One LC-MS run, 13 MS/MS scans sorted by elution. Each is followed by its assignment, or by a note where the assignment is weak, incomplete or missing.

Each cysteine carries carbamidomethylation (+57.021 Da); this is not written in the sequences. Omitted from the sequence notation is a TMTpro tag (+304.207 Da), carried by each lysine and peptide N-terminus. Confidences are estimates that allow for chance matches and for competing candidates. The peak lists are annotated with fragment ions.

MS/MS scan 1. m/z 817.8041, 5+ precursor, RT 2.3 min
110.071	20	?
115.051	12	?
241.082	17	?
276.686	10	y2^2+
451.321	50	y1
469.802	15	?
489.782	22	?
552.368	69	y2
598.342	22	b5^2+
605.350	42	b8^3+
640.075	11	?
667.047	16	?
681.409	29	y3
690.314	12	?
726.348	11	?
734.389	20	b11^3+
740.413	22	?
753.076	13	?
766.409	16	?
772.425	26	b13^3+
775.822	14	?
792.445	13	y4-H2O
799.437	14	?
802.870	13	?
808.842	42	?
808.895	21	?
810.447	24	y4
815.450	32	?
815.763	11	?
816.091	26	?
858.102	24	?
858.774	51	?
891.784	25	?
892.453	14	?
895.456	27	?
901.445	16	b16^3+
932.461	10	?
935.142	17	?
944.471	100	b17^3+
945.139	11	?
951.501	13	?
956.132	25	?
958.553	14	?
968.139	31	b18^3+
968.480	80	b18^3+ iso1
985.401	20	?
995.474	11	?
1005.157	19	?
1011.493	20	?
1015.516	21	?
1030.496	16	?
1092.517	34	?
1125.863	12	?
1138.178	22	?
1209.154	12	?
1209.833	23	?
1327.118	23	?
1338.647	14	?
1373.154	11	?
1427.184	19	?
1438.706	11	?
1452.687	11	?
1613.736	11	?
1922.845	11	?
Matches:
  EAKEEEGKEEEGGEEEEAEGGEEETK with an M+1 precursor - 90%
Calculated mass: 4082.9922 Da
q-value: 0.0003
Species: Homo sapiens
Measured neutral mass: 4083.984 Da (M+1 peak)

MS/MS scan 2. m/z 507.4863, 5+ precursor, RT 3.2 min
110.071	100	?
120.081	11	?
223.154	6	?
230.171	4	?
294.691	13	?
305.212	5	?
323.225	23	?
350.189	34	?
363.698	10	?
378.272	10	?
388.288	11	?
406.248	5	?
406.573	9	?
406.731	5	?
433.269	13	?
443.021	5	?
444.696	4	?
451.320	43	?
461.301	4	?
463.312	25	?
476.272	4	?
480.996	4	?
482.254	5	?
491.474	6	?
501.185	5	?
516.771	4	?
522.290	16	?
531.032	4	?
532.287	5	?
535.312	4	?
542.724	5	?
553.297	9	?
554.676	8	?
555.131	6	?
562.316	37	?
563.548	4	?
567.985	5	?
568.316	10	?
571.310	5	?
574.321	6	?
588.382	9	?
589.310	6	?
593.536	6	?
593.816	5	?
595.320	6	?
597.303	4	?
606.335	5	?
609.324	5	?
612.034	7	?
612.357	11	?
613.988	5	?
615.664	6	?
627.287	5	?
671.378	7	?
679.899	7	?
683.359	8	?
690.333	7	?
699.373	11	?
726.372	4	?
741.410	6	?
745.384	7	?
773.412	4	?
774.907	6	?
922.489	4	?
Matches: unidentified
Measured neutral mass: 2532.395 Da

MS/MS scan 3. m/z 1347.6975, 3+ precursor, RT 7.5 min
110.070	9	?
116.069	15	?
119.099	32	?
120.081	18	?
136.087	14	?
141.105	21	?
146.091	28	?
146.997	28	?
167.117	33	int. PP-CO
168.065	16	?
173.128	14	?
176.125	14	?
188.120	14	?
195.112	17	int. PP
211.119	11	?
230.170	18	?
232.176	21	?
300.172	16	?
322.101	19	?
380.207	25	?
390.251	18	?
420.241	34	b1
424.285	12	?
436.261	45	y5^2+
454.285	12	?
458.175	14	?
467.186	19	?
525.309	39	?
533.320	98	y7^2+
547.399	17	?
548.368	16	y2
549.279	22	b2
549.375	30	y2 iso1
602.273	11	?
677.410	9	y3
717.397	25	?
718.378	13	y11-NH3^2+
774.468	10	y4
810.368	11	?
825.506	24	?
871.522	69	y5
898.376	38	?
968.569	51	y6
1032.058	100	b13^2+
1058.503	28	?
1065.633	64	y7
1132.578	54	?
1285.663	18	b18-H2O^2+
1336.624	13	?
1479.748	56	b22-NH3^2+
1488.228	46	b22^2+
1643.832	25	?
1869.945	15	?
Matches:
  DEPGEQVELKEEAEAPVEDGSQPPPPEPK with an M+1 precursor - 90%
Calculated mass: 4039.0731 Da
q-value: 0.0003
Species: Homo sapiens
Measured neutral mass: 4040.071 Da (M+1 peak)

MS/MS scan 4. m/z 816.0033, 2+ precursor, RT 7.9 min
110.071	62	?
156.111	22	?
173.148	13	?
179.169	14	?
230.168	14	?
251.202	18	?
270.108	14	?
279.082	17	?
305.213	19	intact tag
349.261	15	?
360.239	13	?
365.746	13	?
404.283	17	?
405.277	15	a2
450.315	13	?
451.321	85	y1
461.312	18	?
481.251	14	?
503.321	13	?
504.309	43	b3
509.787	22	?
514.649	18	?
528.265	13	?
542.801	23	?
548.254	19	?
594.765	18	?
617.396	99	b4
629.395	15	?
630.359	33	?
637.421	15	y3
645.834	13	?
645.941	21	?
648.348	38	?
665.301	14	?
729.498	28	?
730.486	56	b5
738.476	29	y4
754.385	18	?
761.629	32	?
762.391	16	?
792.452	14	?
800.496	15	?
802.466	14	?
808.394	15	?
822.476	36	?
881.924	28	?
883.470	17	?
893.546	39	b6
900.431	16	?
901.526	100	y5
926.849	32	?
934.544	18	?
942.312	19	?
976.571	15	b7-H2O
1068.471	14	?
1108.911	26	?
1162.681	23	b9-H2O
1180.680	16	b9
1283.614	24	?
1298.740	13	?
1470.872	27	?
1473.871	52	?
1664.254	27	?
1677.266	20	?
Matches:
  GAALIYTSVK - 99%
Calculated mass: 1629.9951 Da
Precursor error: -1.9 ppm
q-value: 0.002
Measured neutral mass: 1629.992 Da

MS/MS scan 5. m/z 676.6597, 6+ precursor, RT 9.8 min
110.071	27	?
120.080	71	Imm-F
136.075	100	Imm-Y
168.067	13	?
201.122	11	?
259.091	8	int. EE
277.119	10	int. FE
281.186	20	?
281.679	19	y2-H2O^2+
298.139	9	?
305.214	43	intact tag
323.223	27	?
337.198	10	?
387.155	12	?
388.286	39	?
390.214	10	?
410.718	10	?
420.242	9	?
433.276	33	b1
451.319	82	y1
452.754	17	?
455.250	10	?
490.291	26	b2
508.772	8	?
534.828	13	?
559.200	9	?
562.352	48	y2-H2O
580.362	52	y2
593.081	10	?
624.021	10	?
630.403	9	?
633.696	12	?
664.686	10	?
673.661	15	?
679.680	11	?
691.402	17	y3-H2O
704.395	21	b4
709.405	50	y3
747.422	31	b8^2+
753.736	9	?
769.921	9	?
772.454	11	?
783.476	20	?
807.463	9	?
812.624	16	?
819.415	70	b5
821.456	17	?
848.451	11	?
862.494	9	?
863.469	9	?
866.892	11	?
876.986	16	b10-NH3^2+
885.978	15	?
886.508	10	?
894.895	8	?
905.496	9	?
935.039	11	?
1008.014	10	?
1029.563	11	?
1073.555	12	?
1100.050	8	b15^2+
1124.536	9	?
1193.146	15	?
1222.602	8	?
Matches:
  QGVDDIEKFEDEGAGFEESSETGDYEEK with an M+3 precursor - 90%
Calculated mass: 4050.9164 Da
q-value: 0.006
Species: Homo sapiens
Measured neutral mass: 4053.915 Da (M+3 peak)

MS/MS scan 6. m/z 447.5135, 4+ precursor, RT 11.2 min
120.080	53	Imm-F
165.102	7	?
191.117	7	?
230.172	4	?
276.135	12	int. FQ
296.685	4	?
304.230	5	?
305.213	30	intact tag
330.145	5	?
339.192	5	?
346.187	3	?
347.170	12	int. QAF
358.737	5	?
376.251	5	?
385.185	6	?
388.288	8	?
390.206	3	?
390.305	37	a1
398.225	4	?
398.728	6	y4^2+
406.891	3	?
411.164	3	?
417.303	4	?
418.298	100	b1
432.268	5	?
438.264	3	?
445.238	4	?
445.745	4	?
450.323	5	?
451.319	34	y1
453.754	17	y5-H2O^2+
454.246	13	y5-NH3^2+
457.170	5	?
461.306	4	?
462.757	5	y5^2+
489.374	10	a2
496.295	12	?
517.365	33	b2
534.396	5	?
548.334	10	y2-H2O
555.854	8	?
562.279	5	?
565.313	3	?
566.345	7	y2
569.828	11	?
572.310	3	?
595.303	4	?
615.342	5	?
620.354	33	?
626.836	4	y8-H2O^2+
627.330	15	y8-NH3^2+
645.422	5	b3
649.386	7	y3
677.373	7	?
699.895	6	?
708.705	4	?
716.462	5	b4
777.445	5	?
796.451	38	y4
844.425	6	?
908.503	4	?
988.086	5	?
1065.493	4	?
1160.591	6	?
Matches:
  LVQAFQFT[Dehydrated]DK - 65%
  LVQAFQFTD[Dehydrated]K - 25%
The fragments leave the site open.
Species: Homo sapiens
Measured neutral mass: 1786.025 Da

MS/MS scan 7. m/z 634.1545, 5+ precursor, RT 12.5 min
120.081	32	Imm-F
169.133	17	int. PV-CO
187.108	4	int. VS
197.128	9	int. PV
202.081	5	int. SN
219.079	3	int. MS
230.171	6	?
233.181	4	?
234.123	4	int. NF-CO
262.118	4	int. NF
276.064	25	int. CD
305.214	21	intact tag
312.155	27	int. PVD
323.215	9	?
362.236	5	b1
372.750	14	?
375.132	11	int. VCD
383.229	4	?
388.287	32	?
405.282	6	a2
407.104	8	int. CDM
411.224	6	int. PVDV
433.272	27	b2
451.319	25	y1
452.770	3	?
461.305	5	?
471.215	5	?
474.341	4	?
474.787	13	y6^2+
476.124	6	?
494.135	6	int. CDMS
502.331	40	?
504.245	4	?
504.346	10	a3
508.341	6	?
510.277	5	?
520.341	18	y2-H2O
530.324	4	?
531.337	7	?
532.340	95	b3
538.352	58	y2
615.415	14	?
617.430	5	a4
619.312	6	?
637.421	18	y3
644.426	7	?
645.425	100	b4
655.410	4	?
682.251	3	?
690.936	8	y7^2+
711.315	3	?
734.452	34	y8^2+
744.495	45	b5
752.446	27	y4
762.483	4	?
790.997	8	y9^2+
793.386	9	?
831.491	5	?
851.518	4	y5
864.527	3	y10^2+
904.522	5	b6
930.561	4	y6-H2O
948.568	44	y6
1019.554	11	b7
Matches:
  GAVLVCDMSSNFLSKPVDVSK with an M+1 precursor - 99%
Calculated mass: 3164.7395 Da
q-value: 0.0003
Species: Homo sapiens
Measured neutral mass: 3165.736 Da (M+1 peak)

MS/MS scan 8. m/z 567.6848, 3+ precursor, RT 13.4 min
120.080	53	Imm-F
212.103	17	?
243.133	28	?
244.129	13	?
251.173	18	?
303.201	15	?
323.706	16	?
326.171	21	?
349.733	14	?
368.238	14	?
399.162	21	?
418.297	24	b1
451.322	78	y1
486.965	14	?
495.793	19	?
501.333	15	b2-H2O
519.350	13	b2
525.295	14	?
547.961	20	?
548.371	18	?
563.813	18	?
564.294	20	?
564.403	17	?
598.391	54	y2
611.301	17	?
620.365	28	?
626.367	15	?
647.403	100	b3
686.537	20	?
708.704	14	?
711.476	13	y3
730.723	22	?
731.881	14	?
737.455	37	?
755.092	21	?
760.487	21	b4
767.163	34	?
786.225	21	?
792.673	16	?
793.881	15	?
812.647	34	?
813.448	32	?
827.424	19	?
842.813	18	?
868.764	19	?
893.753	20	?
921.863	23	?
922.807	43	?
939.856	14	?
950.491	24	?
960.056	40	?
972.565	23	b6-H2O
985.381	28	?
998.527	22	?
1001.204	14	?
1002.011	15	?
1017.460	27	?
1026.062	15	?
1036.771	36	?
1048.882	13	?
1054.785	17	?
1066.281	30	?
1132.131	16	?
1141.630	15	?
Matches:
  LTQIETLFK - 99%
Calculated mass: 1700.0370 Da
Precursor error: -2.6 ppm
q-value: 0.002
Species: Homo sapiens
Measured neutral mass: 1700.033 Da

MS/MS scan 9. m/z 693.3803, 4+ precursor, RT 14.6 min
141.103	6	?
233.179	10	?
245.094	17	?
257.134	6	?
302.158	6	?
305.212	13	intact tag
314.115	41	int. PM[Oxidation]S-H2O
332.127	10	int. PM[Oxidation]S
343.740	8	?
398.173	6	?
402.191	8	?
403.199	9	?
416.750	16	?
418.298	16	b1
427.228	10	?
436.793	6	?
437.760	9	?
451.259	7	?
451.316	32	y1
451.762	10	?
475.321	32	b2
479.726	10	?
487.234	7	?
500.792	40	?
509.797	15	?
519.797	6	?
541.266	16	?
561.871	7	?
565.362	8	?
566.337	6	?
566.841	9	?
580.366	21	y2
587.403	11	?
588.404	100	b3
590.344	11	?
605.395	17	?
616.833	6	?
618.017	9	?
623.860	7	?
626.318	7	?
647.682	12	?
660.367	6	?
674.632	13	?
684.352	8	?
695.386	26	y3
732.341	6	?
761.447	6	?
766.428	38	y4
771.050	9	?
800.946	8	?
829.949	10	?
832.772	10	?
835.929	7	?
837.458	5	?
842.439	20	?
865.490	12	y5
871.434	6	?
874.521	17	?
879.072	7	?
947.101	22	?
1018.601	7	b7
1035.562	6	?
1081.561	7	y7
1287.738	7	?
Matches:
  LGIPM[Oxidation]SVLMGANIASEVADEK with an M+1 precursor - 95%
Calculated mass: 2768.4949 Da
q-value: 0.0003
Species: Homo sapiens
Measured neutral mass: 2769.492 Da (M+1 peak)

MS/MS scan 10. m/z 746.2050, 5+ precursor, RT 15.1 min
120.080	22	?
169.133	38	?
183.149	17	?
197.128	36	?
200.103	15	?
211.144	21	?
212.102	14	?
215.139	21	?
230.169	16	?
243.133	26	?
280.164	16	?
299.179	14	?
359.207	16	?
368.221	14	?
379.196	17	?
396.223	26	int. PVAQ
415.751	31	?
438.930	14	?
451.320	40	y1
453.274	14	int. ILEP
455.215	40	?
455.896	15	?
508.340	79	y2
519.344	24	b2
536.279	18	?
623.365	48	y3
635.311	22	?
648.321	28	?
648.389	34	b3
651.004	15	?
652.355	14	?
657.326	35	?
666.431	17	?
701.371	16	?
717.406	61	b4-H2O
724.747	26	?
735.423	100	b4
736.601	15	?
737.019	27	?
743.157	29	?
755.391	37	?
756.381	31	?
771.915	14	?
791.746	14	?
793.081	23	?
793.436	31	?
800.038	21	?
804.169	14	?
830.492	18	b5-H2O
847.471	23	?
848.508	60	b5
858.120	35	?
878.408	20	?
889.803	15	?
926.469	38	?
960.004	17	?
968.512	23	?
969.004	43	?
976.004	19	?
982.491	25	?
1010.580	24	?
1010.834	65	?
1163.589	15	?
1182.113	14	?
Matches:
  TIESILEPVAQQISHLVIM[Oxidation]HEEGEVDGK with an M+1 precursor - 80%
  TIESILEP[Oxidation]VAQQISHLVIMHEEGEVDGK with an M+1 precursor - 10%
The fragments leave the site open.
Species: Homo sapiens
Measured neutral mass: 3725.989 Da (M+1 peak)

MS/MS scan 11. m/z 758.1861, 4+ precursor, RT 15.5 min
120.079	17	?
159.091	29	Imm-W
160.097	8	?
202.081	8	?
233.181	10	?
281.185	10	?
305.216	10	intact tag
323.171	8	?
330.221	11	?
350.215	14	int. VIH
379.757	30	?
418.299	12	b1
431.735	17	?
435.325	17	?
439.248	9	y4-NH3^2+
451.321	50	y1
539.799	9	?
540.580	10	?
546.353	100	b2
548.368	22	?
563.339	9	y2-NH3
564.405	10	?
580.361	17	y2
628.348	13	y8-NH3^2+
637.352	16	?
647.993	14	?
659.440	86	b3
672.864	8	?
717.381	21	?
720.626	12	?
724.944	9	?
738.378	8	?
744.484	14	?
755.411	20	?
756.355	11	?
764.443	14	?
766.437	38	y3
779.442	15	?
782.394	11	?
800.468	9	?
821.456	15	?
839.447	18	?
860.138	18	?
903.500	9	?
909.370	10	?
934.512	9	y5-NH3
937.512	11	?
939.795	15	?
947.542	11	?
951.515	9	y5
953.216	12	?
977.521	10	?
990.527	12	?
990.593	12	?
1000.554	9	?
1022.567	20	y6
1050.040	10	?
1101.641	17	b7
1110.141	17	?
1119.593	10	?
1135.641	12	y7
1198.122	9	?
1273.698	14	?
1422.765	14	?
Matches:
  LQLVVEN[Deamidated]SAQRVIHLAGQWEK with an M+2 precursor - 85%
Calculated mass: 3026.7162 Da
Species: Homo sapiens
Measured neutral mass: 3028.715 Da (M+2 peak)

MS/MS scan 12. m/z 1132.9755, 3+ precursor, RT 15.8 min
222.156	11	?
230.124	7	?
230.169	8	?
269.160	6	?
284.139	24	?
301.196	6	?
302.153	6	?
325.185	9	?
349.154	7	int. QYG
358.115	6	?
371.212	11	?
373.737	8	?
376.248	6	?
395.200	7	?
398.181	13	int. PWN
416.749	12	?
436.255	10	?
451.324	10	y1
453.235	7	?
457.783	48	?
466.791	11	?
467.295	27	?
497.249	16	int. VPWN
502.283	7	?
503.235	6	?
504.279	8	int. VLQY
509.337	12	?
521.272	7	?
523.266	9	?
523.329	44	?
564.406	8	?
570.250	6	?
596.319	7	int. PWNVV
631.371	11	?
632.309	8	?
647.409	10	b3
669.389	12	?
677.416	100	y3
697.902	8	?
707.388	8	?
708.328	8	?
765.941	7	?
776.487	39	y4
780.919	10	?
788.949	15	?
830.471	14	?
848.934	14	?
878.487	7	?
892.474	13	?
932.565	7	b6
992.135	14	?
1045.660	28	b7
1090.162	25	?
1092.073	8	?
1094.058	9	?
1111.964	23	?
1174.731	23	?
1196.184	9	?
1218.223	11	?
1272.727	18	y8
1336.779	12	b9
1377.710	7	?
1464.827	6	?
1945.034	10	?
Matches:
  LTQVSVLQYGSITTIDVPWNVVPEK with an M+2 precursor - 90%
Calculated mass: 3393.9045 Da
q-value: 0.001
Species: Homo sapiens
Measured neutral mass: 3395.905 Da (M+2 peak)

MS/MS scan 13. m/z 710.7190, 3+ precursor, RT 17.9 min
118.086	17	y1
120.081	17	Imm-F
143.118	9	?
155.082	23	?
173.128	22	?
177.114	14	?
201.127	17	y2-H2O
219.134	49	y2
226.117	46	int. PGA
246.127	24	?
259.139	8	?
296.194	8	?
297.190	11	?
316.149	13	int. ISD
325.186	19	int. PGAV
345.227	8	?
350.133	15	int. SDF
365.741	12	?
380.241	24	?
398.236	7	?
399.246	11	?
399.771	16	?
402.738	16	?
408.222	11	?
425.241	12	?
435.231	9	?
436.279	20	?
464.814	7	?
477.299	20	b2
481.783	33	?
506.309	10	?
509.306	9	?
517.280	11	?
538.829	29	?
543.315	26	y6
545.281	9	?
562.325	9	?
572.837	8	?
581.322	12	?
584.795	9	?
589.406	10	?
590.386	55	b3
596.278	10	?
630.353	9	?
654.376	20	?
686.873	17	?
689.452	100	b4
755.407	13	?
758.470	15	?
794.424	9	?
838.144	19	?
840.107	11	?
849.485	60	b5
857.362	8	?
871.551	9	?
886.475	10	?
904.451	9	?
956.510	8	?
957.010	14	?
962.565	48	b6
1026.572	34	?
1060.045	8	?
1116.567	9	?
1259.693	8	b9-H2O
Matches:
  ATLVCLISDFYPGAVTV - 99%
Calculated mass: 2129.1403 Da
Precursor error: -2.4 ppm
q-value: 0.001
Measured neutral mass: 2129.135 Da

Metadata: The origin of the sample is Homo sapiens. Sample details: run type: fraction series; material: spinal cord tissue; extract: high-pH reversed-phase peptide fraction; fraction: 25. Protease for the digest: trypsin. Data were collected with HCD fragmentation on Orbitrap Astral.